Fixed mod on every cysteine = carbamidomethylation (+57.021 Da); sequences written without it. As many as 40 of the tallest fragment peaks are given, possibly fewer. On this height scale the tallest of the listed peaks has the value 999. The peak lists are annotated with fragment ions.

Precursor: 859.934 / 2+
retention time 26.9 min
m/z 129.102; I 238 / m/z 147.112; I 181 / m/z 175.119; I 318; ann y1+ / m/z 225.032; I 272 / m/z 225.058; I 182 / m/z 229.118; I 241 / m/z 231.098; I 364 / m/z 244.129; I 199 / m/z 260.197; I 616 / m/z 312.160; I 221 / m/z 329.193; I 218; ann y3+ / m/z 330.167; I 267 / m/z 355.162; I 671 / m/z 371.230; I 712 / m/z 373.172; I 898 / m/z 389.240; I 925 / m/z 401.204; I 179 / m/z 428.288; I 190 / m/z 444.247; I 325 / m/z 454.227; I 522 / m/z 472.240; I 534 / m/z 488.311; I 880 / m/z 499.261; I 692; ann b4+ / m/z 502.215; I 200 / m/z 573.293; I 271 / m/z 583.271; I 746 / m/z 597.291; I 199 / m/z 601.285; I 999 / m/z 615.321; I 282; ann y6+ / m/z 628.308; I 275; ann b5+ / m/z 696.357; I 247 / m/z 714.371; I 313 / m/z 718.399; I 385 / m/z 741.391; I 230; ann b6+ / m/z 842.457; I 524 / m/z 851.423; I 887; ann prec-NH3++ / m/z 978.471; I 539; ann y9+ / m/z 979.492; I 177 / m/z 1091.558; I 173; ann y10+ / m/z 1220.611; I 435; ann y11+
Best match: NRLDEIPHETANPGR (confidence 90%)
Theoretical neutral mass: 1717.8496 Da | Intensity explained: 24% | Cleavages seen: 6 of 14 | Protein match: Insulinase family protein (OGH68_27900, A0ABY6IIH3) | Precursor neutral mass: 1717.853 Da | Order taken from the database: N1-D4, P7-E9, T10-N12, P13-G14

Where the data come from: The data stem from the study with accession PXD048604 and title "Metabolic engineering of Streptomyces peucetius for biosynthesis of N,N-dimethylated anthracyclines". Species sampled: Streptomyces peucetius subsp. caesius. Protease for the digest: trypsin. Acquisition: HCD on Q Exactive HF.